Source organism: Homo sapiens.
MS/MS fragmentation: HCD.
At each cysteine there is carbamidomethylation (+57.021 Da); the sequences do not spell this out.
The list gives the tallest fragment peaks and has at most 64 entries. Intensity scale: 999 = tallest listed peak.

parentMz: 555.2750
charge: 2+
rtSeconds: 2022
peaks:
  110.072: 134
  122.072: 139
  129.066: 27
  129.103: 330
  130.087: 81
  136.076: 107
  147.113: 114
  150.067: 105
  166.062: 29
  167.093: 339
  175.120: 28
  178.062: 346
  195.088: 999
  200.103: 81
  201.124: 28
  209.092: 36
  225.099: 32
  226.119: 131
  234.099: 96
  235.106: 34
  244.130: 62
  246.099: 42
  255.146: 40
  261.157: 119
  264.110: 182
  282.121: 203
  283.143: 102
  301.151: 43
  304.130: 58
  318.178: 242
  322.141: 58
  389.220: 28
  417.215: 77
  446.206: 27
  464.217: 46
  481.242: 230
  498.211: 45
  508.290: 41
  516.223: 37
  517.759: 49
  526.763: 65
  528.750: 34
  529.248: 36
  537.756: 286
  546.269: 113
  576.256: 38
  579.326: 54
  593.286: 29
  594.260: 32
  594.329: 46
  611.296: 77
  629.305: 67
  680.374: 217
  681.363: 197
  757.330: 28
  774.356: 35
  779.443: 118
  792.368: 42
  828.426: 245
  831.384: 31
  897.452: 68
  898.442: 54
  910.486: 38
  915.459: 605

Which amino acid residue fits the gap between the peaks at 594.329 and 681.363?
Subtraction gives 87.034, which matches the residue mass of serine (S) (87.032).

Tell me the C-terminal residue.
Lysine, symbol K.

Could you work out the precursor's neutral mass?
Evaluating 2 × (m/z − 1.00728) gives 1108.535 Da.

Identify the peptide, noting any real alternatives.
GHSFSLYGNK
ID confidence: very strong

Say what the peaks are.
110.072 imm. H; 129.103 y1-H2O; 130.087 y1-NH3; 136.076 imm. Y; 147.113 y1; 167.093 a2; 195.088 b2; 201.124 internal SL; 225.099 internal HS; 235.106 internal SF; 244.130 y2-NH3; 261.157 y2; 264.110 b3-H2O; 282.121 b3; 301.151 y3-NH3; 304.130 internal SFS-H2O; 318.178 y3; 322.141 internal SFS; 464.217 y4-NH3; 481.242 y4; 498.211 b5-H2O; 516.223 b5; 517.759 y9-H2O(2+); 526.763 y9(2+); 546.269 precursor-H2O(2+); 594.329 y5; 611.296 b6-H2O; 629.305 b6; 681.363 y6; 774.356 b7-H2O; 792.368 b7; 828.426 y7; 831.384 b8-H2O; 897.452 y8-H2O; 915.459 y8

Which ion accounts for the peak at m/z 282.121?
That's b3 at m/z 282.121, in other words the first 3 residues (GHS), charge 1+.

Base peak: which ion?
The signal at m/z 195.088 is annotated b2: the first 2 residues (GH), charge 1+.